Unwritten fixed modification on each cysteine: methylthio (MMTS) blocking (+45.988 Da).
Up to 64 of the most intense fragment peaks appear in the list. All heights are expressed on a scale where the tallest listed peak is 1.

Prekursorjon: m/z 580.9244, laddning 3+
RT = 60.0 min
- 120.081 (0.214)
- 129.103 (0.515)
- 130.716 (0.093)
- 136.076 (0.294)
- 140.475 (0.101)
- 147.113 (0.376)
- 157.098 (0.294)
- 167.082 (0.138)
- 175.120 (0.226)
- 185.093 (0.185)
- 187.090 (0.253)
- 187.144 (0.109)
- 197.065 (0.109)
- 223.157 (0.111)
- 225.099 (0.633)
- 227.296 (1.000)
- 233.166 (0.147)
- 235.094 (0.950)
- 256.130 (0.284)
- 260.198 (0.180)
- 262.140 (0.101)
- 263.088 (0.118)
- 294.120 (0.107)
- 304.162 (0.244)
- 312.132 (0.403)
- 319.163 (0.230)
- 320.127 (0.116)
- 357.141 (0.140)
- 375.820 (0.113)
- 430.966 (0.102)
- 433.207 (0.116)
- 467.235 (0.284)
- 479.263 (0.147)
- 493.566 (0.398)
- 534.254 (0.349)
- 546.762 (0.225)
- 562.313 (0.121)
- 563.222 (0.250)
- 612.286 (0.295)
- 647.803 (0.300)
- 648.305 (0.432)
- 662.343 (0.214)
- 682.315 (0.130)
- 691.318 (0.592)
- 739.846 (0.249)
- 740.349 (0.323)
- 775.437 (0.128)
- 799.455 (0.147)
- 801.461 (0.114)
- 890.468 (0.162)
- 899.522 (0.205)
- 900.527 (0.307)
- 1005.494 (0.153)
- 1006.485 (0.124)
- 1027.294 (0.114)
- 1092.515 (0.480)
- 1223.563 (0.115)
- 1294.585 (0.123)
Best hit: CIPSAMSDDLKTEER (firm)
Mods: only the fixed ones; Explained intensity: 46%; Backbone bonds with an ion: 13 of 14; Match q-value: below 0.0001; Measured neutral mass: 1739.751 Da
Ions assigned: 235.094 -> a2+ | 691.318 -> y12++ | 1092.515 -> y9+ | 648.305 -> y11++ M+1 | 493.566 -> y13+++ | 534.254 -> y4+ | 740.349 -> y13++ M+1 | 647.803 -> y11++ | 612.286 -> y10++ | 256.130 -> internal-PSA | 739.846 -> y13++ | 304.162 -> y2+ | 175.120 -> y1+ | 546.762 -> y9++ | 662.343 -> y5+ | 890.468 -> y7+ | 1005.494 -> y8+ | 682.315 -> y12-H2O++ | 775.437 -> y6+ | 1294.585 -> y11+ | 263.088 -> b2+ | 433.207 -> y3+ | 1223.563 -> y10+

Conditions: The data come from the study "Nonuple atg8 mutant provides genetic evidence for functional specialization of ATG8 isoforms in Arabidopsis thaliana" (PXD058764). Species: Arabidopsis thaliana. Recorded for this sample: strain: Col-0; material: seedlings, 7-day-old; extract: streptavidin pull-down of biotinylated proteins, on-bead trypsin digest. The protease used was trypsin. Instrument = Orbitrap Exploris 480; fragmentation = HCD.